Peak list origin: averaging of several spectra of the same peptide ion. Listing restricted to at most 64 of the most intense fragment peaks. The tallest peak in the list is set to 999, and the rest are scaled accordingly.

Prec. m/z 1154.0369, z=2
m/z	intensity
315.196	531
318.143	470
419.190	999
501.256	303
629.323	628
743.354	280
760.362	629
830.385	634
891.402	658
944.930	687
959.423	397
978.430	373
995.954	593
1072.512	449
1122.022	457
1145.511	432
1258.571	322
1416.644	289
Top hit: M(+15.99)GITPIMMSAGELESGNAGEPAK
Match probability: 99%
Mods: oxidation on M1
Molecular formula: C95H159N25O35S3
Bonds covered: 13 of 22
Organism: Zea mays
Explained peaks: 315.196 = y3 | 318.143 = b3 | 419.190 = b4 | 501.256 = y5 | 629.323 = b6 | 743.354 = y8 | 760.362 = b7 | 830.385 = y9 | 891.402 = b8 | 944.930 = y19^2 | 959.423 = y10 | 978.430 = b9 | 1072.512 = y11 | 1122.022 = precursor-CH4SO^2 | 1145.511 = precursor-NH3^2 | 1258.571 = y13 | 1416.644 = y15

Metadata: Derived from Zea mays. Fragmentation mode: CID.